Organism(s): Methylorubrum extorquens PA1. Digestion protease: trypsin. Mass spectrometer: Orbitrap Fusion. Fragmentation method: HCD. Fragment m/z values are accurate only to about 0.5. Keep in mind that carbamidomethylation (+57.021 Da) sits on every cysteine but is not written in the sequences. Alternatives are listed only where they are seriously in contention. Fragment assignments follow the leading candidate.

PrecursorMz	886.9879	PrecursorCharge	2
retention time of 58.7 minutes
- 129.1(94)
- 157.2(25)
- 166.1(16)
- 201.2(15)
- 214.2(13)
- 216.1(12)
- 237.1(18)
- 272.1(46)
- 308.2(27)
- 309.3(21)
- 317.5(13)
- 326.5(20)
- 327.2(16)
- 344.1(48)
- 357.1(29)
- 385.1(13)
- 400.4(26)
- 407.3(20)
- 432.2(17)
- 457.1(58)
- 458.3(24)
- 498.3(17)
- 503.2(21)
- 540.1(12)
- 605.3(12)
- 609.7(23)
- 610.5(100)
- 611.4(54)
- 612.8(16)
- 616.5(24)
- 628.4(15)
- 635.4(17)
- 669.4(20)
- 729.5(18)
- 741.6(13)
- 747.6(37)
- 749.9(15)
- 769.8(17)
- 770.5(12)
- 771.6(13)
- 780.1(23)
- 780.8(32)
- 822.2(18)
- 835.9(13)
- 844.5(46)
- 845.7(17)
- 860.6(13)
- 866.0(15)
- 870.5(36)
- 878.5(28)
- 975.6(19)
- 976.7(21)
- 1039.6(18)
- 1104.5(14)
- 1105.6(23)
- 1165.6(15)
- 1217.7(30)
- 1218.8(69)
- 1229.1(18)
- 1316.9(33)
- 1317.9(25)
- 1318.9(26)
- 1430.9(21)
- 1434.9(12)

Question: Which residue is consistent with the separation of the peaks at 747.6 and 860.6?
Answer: gap=113.0; residue=leucine or isoleucine (L/I); residue mass=113.1

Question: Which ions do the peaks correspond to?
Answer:
ion	m/z
y2+	272.1
y3+	400.4
y5+	610.5
y6+	747.6
y7+	860.6
y8+	975.6
y9+	1104.5
y10+	1217.7
y10++	609.7
y11+	1316.9
b2+	216.1
b3+	344.1
b4+	457.1
b6+	669.4
y1-H2O+	157.2
y6-H2O+	729.5
y11+ isotope	1317.9

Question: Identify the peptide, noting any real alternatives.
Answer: NTQIVLEDLHPIQPR
Match probability: 99%